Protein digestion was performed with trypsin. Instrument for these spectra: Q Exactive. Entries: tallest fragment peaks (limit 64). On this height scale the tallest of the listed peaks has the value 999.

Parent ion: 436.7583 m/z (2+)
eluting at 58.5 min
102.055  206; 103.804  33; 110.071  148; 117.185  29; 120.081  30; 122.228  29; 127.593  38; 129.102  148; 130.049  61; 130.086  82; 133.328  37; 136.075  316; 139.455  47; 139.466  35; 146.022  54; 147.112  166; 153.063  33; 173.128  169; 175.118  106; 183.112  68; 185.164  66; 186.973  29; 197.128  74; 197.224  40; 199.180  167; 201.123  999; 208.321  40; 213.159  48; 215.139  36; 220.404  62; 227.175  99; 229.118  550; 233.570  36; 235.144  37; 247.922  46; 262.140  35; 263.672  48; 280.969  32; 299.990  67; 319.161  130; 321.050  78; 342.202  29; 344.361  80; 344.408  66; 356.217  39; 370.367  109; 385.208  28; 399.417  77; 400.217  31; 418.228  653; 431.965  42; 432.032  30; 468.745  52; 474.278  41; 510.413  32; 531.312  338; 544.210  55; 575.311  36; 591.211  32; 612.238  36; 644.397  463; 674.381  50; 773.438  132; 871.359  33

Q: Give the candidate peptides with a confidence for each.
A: VEIIVGDK (high, 99%)

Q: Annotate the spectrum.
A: immonium E at 102.055, y(1)-H2O at 129.102, y(1)-NH3 at 130.086, y(1) at 147.112, internal IV-CO at 185.164, internal II-CO at 199.180, a(2) at 201.123, internal IV at 213.159, internal II at 227.175, b(2) at 229.118, y(2) at 262.140, y(3) at 319.161, b(3) at 342.202, internal EII at 356.217, internal IVGD at 385.208, y(4)-H2O at 400.217, y(4) at 418.228, y(5) at 531.312, y(6) at 644.397, y(7) at 773.438